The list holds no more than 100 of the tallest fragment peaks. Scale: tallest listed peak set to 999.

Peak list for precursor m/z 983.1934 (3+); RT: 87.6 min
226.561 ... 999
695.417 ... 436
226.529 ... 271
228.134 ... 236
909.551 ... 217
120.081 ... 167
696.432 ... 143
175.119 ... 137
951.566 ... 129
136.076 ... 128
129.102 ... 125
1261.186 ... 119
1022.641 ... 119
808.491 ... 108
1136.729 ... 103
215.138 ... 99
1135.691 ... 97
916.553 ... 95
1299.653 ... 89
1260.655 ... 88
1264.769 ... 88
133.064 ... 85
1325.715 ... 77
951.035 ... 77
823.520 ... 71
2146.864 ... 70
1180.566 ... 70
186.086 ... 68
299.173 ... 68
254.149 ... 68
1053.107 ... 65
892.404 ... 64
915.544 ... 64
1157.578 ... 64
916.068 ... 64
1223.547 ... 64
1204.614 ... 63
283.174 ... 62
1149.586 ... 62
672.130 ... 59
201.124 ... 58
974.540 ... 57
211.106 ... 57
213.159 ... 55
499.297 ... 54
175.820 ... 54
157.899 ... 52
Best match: LNAEDADNGFAPSPGKVELLTLPVGPGIR
P(correct): 90%
Modified residues: none; Mass error: +4.5 ppm; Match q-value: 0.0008; Neutral mass: 2946.558 Da; Stretches of unproven order: L1-N2, D5-N8, G9-A11, P12-V17, E18-L19, P23-V24, G25-I28
Peak identities:
120.081,immonium F
175.119,y1
211.106,b2-NH3
228.134,b2
254.149,int PVG
283.174,int PGK
299.173,b3
499.297,y5
695.417,y7
808.491,y8
909.551,y9
915.544,y18²⁺
1022.641,y10
1053.107,y21²⁺
1260.655,y25²⁺
1264.769,y12

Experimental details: Experimental condition: material: tomb wall material. Peptides were produced with trypsin as the protease. Source instrument: Orbitrap Exploris 480.